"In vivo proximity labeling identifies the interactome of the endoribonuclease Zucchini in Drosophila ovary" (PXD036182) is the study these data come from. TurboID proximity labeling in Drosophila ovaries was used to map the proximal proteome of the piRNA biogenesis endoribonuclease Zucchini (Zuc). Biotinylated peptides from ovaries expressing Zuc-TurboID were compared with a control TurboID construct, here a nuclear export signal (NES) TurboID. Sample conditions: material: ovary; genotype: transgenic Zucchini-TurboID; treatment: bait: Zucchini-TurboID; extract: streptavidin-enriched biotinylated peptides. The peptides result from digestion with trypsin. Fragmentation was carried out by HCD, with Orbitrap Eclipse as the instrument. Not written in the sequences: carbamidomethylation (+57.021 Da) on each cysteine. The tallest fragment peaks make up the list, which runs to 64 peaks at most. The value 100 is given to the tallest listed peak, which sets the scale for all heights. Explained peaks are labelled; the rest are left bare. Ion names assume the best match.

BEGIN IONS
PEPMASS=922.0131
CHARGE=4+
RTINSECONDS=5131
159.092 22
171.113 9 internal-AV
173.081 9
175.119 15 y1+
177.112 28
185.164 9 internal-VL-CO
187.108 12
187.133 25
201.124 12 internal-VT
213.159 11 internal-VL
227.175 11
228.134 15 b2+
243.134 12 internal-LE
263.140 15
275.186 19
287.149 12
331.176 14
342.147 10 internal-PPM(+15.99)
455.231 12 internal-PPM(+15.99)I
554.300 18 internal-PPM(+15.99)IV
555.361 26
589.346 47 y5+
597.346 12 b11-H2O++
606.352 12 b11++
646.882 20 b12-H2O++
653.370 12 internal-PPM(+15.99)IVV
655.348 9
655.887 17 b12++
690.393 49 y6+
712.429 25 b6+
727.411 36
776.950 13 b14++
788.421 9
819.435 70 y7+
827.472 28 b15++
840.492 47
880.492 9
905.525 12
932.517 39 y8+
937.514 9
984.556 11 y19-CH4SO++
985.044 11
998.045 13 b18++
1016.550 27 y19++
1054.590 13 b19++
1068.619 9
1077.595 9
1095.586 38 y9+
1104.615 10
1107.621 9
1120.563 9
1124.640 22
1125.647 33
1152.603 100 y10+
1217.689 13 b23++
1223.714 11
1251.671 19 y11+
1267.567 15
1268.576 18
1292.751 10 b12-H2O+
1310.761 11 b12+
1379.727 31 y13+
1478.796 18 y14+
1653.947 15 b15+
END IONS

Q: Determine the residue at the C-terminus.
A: R (arginine).

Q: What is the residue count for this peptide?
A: Residue count: 34.

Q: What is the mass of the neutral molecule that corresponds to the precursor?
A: From (m/z − 1.00728) × 4 we get 3684.023 Da.

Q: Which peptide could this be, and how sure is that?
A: INKKEVVEAVTVLETPPM(+15.99)IVVGAVGYIETPFGLR
Probability: 99%

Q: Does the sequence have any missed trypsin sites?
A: The number of missed sites is 2: after K3 and K4.